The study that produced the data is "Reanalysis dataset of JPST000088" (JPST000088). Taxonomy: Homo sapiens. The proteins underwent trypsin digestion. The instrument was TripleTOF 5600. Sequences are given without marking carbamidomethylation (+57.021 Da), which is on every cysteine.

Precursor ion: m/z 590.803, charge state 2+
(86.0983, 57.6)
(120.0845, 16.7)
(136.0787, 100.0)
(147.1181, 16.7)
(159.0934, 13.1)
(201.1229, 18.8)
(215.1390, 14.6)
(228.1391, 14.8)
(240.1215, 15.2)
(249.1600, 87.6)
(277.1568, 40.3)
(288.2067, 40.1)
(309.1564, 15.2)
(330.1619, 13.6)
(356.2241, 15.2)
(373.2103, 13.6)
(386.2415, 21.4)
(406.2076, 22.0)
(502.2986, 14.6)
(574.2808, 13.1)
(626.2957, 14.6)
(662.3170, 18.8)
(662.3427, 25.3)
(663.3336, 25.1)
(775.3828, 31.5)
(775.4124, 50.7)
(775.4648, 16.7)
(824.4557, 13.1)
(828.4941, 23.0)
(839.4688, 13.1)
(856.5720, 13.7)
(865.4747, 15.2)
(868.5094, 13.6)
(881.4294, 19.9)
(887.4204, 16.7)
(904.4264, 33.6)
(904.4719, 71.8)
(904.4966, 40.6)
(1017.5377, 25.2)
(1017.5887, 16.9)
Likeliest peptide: YLELCVDLR
Confidence: secure
Mods: only the fixed ones; Formula: C52H85N13O16S; Calculated monoisotopic mass: 1179.5958 Da; Bonds covered: 6 of 8; Protein match: Eukaryotic translation initiation factor 3 subunit A (EIF3A, Q14152); Taxon: Homo sapiens; Order not fixed by the main ion series: V6-D7, L8-R9
Peak annotations: a2 at 249.1600; y7 at 904.4719; Imm-L/I at 86.0983; y6 at 775.4124; b2 at 277.1568; y2 at 288.2067; y8 at 1017.5377; y5 at 662.3170; y7-NH3 at 887.4204; y4 at 502.2986